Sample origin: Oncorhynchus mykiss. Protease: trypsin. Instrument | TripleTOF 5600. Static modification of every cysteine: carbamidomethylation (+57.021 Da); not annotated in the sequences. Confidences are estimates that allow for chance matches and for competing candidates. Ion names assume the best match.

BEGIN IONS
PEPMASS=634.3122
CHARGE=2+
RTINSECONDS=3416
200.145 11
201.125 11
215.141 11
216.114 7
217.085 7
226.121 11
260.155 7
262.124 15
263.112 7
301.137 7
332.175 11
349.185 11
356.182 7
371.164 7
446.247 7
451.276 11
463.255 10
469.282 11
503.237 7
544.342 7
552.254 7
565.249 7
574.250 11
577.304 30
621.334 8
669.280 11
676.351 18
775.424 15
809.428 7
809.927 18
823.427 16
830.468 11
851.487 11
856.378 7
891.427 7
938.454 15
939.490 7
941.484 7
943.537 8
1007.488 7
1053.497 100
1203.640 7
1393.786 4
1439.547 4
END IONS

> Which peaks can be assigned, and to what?
1053.497 y9, 577.304 y5, 676.351 y6, 823.427 y7, 938.454 y8, 349.185 y3, 215.141 b2, 574.250 b5-H2O

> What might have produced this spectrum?
TLDDFVLDSSR [99%]

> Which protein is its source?
PRA1 family protein (GSONMT00057022001, A0A060WP28), residues 53 to 63 (other genes whose proteins hold it: 1).

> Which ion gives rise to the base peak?
Assignment for m/z 1053.497: y9, i.e. the last 9 residues (DDFVLDSSR), charge 1+.